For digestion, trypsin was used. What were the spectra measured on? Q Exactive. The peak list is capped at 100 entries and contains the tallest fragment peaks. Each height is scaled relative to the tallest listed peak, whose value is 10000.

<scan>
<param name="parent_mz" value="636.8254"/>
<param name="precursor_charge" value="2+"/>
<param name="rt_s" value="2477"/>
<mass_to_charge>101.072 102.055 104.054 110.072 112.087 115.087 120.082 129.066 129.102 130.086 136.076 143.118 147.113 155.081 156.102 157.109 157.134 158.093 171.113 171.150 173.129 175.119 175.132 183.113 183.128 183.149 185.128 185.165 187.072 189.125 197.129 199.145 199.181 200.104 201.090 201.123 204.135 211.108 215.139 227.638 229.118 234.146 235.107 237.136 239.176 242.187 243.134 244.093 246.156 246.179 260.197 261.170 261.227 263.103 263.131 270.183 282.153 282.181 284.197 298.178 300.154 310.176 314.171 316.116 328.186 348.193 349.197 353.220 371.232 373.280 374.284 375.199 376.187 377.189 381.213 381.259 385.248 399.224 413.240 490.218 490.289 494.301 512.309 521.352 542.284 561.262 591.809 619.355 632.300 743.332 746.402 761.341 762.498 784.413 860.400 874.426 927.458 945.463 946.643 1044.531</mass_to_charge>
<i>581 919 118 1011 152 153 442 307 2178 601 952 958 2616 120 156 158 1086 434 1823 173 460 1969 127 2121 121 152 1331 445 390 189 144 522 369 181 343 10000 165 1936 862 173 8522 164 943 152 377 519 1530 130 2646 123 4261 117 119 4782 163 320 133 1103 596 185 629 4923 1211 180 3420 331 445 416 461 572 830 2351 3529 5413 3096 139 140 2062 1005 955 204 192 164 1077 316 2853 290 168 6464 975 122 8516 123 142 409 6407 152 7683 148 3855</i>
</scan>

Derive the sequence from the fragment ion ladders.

The uncharged mass of the precursor at m/z 636.8254 (2+) is 1271.636 Da.

Reading the y ions from the C-terminus, with water plus a proton (19.018) as the start:
y1 175.119: +156.101 = R
y2 246.156: +71.037 = A
y3 375.199: +129.043 = E
y 561.262: +186.063 = a gap consistent with W, or A + D, or E + G
y 632.300: +71.038 = A
y 761.341: +129.041 = E
y 874.426: +113.085 = L/I
y 945.463: +71.037 = A
y 1044.531: +99.068 = V
What is left from the last y ion to MH+: 228.11 = a gap consistent with D + L/I, or E + V, or M + P

Starting from a proton (1.007), the b series reads from the N-terminus:
b2 229.118: +228.111 = a gap consistent with D + L/I, or E + V, or M + P
b3 328.186: +99.068 = V
b4 399.224: +71.038 = A
b5 512.309: +113.085 = L/I

From these steps alone: [228.111 Da]VALEA[186.063 Da]EAR. Leu and Ile weigh the same, so both are written L.

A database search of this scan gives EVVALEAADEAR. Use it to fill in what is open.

Gap 228.111 -> EV (228.111)
Gap 186.063 -> AD (186.064)
The peptide's calculated mass is 1271.636 Da.

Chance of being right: 99%
Assigned peaks: 102.055 a1 | 112.087 immonium R-NH3 | 143.118 internal VA-CO | 157.109 y1-H2O | 157.134 internal AL-CO | 158.093 y1-NH3 | 171.113 internal VA | 171.150 internal VV-CO | 175.119 y1 | 185.128 internal AL | 187.072 internal AD | 199.145 internal VV | 201.123 a2 | 211.108 b2-H2O | 215.139 internal LE-CO | 229.118 b2 | 243.134 internal LE | 246.156 y2 | 270.183 internal VVA | 284.197 internal VAL | 310.176 b3-H2O | 314.171 internal ALE | 316.116 internal ADE | 328.186 b3 | 375.199 y3 | 381.213 b4-H2O | 399.224 b4 | 413.240 internal VALE | 494.301 b5-H2O | 512.309 b5 | 561.262 y5 | 632.300 y6 | 743.332 y7-H2O | 761.341 y7 | 874.426 y8 | 927.458 y9-H2O | 945.463 y9 | 1044.531 y10